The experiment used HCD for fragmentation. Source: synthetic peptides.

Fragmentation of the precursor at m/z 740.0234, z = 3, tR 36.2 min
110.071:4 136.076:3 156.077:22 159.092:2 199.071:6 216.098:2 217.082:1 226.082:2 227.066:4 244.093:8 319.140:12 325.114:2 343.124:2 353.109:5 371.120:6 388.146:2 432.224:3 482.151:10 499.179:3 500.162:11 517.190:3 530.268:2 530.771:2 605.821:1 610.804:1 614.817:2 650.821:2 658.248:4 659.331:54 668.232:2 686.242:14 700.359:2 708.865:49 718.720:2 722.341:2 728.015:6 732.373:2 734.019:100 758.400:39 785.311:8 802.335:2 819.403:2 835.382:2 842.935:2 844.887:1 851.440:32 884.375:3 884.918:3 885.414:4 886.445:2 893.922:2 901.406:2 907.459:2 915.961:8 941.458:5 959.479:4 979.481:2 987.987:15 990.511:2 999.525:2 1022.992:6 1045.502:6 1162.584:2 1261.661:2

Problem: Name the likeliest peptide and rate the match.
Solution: QDGSEWVVPRSSASSNVLYH (confidence 99%)

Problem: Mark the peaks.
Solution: 110.071: imm. H, 136.076: imm. Y, 156.077: y1, 159.092: imm. W, 199.071: SE-H2O internal, 216.098: a2, 217.082: SE internal, 226.082: b2-H2O, 227.066: b2-NH3, 244.093: b2, 319.140: y2, 371.120: b4-NH3, 388.146: b4, 432.224: y3, 499.179: b5-H2O, 500.162: b5-NH3, 517.190: b5, 610.804: y11++, 650.821: y12-NH3++, 659.331: y12++, 686.242: b6-NH3, 700.359: y13-NH3++, 708.865: y13++, 732.373: y6, 734.019: precursor-H2O+++, 758.400: y14++, 785.311: b7-NH3, 802.335: b7, 819.403: y7, 835.382: b16-H2O++, 851.440: y15++, 884.375: b8-NH3, 884.918: b17-H2O++, 885.414: b17-NH3++, 893.922: b17++, 901.406: b8, 915.961: y16++, 941.458: b18-H2O++, 959.479: y17++, 979.481: y18-NH3++, 987.987: y18++, 1022.992: b19-H2O++, 1045.502: y19++

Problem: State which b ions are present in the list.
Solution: b2, b4, b5, b7, b8 and b17.